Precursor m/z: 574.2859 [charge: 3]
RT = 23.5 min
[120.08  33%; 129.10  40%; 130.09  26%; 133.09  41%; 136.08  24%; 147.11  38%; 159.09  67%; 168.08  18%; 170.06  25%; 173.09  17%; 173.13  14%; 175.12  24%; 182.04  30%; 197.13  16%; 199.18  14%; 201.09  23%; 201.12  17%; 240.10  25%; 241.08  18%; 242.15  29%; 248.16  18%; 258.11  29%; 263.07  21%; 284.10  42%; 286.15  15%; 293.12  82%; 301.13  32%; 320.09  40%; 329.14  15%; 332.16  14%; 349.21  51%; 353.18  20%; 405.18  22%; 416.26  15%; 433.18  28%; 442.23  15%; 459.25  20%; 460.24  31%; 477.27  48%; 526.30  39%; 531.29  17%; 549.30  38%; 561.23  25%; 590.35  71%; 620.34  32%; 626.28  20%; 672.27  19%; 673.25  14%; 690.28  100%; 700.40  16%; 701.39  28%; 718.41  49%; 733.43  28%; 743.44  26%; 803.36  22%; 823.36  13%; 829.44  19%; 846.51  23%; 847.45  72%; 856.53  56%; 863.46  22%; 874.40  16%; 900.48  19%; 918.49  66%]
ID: DM(ox)GLQELAEQLQTTK (confidence 99%)
Chemical formula: C71H121N19O28S | Calculated mass: 1719.8349 Da | Error: +0.6 ppm | Explained intensity: 55% | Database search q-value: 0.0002 | Observed mass: 1719.836 Da | Residues the ladder does not order: D1-M2
Interpreted peaks: 129.10 [y1-H2O]; 130.09 [y1-NH3]; 147.11 [y1]; 173.09 [int(AE-CO)]; 201.09 [int(AE)]; 240.10 [int(QE-H2O)]; 242.15 [int(LQ)]; 248.16 [y2]; 258.11 [int(QE)]; 263.07 [b2]; 320.09 [b3]; 329.14 [int(AEQ)]; 349.21 [y3]; 405.18 [a4]; 433.18 [b4]; 442.23 [int(QELA)]; 459.25 [y4-H2O]; 460.24 [y4-NH3]; 477.27 [y4]; 561.23 [b5]; 590.35 [y5]; 672.27 [b6-H2O]; 673.25 [b6-NH3]; 690.28 [b6]; 700.40 [y6-H2O]; 701.39 [y12 2+]; 718.41 [y6]; 803.36 [b7]; 829.44 [y7-H2O]; 847.45 [y7]; 874.40 [b8]; 900.48 [y8-H2O]; 918.49 [y8]
Another precursor seems to contribute: WNLLAPYAAK, charge 2, m/z 573.82; its peaks: 301.13 [b2]; 549.30 [y5]; 620.34 [y6]; 733.43 [y7]; 846.51 [y8]

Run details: The sample under study is from Mus musculus. Experimental condition: material: bone marrow-derived macrophages; genotype: wild type; treatment: LPS plus ATP; dose: LPS 500 ng/mL, ATP 5 mM; extract: anti-ASC immunoprecipitation. Enzyme: trypsin. Instrument: Q Exactive HF, HCD.